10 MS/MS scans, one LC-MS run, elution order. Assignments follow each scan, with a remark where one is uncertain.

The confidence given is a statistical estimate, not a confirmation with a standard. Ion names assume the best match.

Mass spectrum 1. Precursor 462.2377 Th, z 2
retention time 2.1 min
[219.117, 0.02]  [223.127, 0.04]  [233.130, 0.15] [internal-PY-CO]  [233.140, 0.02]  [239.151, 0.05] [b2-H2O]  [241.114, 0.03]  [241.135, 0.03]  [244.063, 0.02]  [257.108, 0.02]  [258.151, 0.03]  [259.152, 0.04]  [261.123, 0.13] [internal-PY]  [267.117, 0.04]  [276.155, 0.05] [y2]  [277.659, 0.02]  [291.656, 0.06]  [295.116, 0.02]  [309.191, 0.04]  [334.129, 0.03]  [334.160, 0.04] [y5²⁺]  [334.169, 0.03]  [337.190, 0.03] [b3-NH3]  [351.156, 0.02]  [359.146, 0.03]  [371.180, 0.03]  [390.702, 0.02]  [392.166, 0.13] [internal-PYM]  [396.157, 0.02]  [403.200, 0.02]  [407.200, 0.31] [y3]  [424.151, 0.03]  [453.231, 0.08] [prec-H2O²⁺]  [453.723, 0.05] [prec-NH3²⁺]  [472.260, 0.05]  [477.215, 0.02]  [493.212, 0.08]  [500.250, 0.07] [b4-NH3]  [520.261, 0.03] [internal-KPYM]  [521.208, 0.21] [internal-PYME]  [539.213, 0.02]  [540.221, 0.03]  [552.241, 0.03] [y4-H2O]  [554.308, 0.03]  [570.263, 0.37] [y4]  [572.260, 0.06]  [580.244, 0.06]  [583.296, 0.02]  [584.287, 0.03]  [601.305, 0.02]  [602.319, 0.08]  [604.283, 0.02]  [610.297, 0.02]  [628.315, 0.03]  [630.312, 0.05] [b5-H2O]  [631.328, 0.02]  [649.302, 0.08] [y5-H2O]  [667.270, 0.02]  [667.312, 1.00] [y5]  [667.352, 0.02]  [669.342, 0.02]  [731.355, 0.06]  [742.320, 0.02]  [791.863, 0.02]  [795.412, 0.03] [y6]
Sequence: QKPYMEK
ID confidence: 90%
Elemental formula: C41H66N10O12S; Residues the ladder does not order: E6-K7

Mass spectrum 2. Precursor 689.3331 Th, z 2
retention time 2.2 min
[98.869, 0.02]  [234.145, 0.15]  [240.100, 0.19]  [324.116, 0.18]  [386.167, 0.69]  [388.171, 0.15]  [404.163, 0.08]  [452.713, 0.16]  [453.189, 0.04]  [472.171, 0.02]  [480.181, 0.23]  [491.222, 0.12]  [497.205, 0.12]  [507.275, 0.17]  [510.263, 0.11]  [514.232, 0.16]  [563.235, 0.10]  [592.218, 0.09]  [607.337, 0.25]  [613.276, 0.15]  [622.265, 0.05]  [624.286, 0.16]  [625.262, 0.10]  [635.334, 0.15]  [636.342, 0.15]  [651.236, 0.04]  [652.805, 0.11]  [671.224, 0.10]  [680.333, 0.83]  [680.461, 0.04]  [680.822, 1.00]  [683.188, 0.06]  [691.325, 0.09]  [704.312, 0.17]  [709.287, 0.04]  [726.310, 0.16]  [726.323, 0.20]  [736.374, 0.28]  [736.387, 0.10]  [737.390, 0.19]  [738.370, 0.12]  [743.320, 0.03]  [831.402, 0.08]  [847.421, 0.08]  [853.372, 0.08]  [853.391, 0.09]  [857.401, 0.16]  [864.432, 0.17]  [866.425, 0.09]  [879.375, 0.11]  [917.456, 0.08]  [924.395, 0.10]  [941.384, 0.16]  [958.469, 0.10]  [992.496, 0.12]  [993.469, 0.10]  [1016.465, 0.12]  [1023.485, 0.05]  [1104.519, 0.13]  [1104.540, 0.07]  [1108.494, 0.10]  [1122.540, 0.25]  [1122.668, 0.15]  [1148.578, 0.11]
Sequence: unassigned

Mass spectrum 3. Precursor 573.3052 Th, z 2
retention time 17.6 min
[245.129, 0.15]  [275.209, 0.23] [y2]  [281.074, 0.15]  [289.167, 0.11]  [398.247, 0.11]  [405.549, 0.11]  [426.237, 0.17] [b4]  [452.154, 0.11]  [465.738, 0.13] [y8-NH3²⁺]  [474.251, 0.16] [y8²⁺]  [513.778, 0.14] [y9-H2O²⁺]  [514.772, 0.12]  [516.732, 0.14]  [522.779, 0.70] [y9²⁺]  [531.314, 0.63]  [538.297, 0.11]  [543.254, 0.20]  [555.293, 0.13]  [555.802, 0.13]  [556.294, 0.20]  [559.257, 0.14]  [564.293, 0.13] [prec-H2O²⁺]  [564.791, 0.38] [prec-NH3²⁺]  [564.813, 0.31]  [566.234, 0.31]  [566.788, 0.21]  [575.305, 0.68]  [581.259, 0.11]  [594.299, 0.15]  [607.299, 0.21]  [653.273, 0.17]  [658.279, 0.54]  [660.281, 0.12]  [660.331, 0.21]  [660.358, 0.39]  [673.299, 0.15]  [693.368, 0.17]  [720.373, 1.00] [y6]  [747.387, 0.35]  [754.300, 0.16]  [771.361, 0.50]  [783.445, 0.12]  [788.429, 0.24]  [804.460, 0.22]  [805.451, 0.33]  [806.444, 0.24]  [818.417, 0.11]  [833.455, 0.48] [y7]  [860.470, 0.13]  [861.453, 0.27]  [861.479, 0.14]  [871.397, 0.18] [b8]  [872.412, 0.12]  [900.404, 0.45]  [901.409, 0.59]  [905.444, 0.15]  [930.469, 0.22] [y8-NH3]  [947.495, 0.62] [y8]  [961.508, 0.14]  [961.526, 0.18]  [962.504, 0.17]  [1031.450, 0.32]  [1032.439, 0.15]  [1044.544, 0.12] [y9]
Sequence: TPNIGC[+57.0215]LDKK
ID confidence: 75%

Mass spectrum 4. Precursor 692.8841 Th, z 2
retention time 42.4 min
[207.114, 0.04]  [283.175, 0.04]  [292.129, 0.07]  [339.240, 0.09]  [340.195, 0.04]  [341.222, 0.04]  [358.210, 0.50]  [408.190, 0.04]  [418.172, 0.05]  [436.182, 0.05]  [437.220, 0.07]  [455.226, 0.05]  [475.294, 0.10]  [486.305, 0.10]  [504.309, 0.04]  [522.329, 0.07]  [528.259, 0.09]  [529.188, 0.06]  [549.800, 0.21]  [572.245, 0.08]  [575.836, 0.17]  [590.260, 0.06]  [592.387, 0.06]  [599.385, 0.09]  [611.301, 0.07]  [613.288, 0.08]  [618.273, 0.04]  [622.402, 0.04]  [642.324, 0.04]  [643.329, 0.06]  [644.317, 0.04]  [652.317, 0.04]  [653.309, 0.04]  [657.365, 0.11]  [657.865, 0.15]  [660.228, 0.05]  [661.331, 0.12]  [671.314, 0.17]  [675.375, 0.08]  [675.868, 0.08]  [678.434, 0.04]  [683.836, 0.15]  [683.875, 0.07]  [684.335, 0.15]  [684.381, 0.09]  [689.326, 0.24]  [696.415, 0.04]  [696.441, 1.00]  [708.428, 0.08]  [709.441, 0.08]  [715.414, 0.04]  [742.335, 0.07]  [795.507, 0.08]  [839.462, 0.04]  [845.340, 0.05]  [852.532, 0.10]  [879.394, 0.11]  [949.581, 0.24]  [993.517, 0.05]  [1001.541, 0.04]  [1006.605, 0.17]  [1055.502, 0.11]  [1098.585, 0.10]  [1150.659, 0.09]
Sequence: not identified

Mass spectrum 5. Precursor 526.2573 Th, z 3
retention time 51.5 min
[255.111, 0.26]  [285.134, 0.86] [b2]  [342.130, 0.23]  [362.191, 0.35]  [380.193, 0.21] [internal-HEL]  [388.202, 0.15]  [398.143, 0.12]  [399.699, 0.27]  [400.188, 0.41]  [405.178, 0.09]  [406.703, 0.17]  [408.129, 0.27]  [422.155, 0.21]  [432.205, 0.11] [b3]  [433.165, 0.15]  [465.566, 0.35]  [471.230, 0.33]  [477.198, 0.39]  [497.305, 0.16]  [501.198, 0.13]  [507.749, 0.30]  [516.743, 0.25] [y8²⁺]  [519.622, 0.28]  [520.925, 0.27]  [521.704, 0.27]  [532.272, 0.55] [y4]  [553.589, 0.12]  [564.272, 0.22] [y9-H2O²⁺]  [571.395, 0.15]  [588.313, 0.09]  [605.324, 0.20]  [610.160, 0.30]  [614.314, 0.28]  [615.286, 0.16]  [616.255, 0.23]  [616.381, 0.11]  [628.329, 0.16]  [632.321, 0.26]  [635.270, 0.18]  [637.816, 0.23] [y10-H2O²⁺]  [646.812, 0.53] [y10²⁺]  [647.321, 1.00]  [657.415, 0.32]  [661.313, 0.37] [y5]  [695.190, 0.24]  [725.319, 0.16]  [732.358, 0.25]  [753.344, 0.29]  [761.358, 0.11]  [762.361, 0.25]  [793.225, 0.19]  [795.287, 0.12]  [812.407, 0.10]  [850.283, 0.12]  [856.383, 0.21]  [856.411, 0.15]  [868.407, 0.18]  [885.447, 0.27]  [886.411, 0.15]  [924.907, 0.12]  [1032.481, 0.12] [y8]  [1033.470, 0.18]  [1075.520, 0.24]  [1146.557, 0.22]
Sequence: FHFIFSHELEDR
ID confidence: 75%

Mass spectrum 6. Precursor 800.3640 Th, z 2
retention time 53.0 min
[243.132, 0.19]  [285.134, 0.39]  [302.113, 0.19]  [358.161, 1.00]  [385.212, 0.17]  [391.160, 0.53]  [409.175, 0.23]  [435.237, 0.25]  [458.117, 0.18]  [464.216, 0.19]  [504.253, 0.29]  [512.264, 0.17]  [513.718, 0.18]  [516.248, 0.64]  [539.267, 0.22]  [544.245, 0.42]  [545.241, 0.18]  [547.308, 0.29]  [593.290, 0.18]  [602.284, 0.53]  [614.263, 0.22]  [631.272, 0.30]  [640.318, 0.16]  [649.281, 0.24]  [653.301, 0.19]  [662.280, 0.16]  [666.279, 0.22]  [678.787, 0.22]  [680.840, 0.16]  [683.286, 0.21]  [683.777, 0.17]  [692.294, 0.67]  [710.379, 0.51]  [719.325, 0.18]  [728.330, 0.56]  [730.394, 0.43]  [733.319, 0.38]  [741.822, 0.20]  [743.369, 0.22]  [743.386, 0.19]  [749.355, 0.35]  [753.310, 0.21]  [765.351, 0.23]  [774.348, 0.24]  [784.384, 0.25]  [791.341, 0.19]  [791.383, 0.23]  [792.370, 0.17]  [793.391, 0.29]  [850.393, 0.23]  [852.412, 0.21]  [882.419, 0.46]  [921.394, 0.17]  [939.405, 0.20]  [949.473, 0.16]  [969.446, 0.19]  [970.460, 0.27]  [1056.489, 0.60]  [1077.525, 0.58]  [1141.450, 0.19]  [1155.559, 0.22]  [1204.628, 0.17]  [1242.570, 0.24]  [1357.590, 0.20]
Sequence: no peptide assigned

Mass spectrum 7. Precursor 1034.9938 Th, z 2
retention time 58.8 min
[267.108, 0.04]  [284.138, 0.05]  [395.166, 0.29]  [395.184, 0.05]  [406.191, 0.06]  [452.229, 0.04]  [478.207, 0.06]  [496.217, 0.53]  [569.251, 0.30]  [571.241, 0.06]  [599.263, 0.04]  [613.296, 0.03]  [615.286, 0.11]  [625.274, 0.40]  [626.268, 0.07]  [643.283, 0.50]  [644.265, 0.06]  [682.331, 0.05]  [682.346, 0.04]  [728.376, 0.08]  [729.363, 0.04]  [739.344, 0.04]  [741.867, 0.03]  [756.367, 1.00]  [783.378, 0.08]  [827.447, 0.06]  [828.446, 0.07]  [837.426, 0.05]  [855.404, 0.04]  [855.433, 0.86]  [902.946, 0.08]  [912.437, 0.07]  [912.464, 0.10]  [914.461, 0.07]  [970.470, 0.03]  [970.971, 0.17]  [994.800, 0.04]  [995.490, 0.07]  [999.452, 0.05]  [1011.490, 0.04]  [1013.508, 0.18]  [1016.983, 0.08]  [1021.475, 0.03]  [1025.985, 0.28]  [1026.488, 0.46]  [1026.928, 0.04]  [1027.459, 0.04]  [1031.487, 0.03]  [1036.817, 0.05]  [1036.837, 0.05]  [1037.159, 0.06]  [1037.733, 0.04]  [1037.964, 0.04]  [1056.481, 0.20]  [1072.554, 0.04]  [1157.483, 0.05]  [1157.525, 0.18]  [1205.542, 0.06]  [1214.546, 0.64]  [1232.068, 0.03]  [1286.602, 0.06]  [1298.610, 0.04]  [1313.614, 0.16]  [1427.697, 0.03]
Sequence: not identified

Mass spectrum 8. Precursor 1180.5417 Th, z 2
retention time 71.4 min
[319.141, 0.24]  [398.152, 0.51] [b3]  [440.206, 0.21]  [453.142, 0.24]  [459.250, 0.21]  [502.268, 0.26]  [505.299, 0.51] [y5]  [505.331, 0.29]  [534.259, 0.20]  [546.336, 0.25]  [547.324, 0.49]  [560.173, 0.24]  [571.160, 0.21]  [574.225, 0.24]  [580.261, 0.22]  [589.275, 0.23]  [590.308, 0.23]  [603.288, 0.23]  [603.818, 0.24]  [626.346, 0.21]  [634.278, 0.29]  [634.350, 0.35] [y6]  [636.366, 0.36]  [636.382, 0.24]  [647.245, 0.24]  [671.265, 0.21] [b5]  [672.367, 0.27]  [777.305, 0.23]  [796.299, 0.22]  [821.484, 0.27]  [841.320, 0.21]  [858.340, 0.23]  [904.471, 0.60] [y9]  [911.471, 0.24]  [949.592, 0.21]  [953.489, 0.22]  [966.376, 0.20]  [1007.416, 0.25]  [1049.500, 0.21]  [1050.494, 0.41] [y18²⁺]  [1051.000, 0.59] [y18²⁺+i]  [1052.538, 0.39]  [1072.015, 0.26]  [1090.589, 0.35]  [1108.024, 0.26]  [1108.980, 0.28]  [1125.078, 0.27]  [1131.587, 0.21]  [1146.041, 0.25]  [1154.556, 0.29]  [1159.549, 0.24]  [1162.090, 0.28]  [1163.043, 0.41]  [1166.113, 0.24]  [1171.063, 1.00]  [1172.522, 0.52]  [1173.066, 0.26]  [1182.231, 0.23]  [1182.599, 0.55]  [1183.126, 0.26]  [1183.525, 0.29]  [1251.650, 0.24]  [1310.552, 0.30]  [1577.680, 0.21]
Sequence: MEHLC[+57.0215]EYFAKFGNVESATVK
ID confidence: 30%

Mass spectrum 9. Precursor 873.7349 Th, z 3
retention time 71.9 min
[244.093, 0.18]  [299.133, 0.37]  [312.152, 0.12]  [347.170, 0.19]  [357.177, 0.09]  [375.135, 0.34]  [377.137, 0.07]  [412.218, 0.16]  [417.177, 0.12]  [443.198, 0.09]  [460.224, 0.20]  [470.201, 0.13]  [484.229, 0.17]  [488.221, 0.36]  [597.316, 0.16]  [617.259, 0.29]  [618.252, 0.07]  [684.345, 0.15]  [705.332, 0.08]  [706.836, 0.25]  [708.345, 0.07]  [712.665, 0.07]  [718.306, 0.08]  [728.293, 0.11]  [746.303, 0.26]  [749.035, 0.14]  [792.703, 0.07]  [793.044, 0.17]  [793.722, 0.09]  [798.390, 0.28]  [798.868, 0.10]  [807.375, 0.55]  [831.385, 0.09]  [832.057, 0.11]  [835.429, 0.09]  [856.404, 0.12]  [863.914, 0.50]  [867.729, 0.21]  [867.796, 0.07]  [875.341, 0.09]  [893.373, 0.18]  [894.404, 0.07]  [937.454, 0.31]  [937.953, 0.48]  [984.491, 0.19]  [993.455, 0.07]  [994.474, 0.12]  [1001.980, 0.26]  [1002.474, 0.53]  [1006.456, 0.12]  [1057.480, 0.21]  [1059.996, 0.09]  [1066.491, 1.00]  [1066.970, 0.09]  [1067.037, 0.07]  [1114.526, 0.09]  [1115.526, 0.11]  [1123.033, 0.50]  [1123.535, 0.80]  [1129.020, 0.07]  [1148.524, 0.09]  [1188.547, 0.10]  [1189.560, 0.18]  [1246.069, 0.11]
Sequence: none found

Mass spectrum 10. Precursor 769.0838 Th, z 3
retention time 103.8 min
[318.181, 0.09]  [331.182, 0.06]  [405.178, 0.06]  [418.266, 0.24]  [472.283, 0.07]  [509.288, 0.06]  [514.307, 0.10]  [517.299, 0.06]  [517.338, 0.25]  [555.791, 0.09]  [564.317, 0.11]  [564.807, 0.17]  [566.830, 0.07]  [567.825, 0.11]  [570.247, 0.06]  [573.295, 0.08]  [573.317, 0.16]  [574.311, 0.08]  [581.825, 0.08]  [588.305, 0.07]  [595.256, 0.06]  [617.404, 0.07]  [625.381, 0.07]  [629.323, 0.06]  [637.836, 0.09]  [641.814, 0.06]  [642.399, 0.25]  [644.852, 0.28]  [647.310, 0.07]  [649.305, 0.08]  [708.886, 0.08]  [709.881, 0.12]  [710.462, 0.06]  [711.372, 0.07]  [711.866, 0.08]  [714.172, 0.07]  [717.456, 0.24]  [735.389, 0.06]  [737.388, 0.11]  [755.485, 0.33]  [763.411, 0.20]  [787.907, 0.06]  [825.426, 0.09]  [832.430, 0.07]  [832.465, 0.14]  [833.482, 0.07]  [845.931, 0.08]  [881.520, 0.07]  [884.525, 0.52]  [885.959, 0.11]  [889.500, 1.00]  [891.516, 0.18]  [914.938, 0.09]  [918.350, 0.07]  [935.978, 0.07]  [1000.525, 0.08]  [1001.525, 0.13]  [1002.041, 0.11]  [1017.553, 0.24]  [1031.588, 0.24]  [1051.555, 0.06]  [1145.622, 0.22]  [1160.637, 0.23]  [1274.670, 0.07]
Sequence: unidentified
A peptide near this m/z would explain some peaks: KPVYGVIEFEQQGDTVVITGK/3 at m/z 769.75, with 418.266 y4, 517.338 y5, 889.500 y9, 1017.553 y10, 1145.622 y11

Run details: Species: Adineta vaga. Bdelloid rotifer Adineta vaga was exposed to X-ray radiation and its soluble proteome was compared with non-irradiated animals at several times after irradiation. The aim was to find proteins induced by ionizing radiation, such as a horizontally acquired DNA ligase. The sample: material: whole animal soluble protein extract. The sample was digested using trypsin. Data acquired on timsTOF Pro.